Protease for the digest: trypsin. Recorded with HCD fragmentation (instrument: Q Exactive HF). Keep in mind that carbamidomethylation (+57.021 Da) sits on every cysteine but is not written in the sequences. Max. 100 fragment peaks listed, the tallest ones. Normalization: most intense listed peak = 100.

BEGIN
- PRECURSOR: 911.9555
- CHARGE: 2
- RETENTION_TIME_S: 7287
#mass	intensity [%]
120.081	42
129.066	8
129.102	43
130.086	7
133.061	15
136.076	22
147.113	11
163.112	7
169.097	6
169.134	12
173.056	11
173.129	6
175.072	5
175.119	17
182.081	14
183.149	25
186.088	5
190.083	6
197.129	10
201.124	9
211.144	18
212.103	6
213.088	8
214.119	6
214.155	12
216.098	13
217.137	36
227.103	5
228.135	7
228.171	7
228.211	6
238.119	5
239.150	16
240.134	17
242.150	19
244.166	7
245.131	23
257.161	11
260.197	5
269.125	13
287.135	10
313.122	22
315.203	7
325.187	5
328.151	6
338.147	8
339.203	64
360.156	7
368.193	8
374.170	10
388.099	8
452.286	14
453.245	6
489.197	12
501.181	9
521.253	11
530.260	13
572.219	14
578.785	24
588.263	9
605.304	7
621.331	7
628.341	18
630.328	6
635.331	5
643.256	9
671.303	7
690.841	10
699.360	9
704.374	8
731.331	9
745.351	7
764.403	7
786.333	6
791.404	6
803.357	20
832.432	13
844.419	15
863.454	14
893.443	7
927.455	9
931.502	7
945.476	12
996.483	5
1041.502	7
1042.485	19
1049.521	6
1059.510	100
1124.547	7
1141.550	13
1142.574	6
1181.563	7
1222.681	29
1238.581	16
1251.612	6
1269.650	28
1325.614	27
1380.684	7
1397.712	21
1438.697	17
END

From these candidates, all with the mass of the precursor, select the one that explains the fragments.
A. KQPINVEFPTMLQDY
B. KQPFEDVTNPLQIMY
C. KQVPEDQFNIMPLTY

Option B: KQPFEDVTNPLQIMY.

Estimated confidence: very high, 99%
Assignments: b9 at 1059.510, int. PLQ at 339.203, imm F at 120.081, b11 at 1269.650, b10²⁺ at 578.785, imm Y at 136.076, y2 at 313.122, b12 at 1397.712, b9-NH3 at 1042.485, b2-NH3 at 240.134, b2-H2O at 239.150, b7 at 844.419, y1 at 182.081, int. PLQI at 452.286, b9²⁺ at 530.260, int. PFED at 489.197, b8 at 945.476, b2 at 257.161, b9-H2O²⁺ at 521.253, int. PFE at 374.170, b12-NH3²⁺ at 690.841, b8-H2O at 927.455, b12²⁺ at 699.360, b12-NH3 at 1380.684, b9-H2O at 1041.502, b6 at 745.351, y6 at 764.403, b5 at 630.328, int. NPLQ at 453.245, b11²⁺ at 635.331, int. NPL at 325.187